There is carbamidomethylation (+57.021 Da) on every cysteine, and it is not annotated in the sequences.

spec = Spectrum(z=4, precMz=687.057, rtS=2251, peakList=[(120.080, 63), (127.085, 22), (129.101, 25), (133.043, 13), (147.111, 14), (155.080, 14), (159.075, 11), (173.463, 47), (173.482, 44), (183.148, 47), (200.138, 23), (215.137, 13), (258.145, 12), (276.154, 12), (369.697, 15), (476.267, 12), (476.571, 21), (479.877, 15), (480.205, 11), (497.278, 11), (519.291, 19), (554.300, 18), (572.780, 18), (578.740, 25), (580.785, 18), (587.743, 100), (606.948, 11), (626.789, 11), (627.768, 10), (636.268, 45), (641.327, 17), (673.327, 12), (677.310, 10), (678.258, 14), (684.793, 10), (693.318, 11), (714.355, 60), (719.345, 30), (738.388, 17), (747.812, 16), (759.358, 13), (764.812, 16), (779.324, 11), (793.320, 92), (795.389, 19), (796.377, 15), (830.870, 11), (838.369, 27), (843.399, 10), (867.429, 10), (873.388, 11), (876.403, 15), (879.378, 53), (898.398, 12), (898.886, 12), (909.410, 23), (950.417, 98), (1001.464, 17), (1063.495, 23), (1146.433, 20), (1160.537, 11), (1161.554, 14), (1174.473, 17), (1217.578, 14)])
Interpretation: KGGDKEEEDEGPPCGPIACNETVEK
Chance of being right: 99%
PTMs: only the fixed ones
Chemical formula: C111H177N31O46S2
Theoretical neutral mass: 2744.1905 Da
Explained intensity: 47%
Bonds covered: 13 of 24
Neutral mass: 2744.199 Da
Order taken from the database: K1-E8, D9-G11, N20-E21, T22-V23
Fragment annotation: 147.111 y(1) | 276.154 y(2) | 476.267 y(4) | 719.345 y(6) | 879.378 y(7) | 950.417 y(8) | 1063.495 y(9) | 1160.537 y(10) | 580.785 y(10)++ | 1217.578 y(11) | 873.388 b(8) | 1174.473 b(11) | 587.743 b(11)++ | 636.268 b(12)++ | 684.793 b(13)++ | 764.812 b(14)++ | 793.320 b(15)++ | 898.398 b(17)++ | 129.101 y(1)-H2O | 258.145 y(2)-H2O | 578.740 b(11)-H2O++ | 127.085 GP-CO internal | 155.080 GP internal | 133.043 immonium C(cam)

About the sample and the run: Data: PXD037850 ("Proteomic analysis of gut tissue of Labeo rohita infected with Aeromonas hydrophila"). Species sampled: Labeo rohita. Conditions of this sample: material: intestine tissue; treatment: vehicle (PBS injection); time: 48 hours post infection. The digest was prepared with trypsin. The instrument was Orbitrap Fusion, and the fragmentation method was HCD.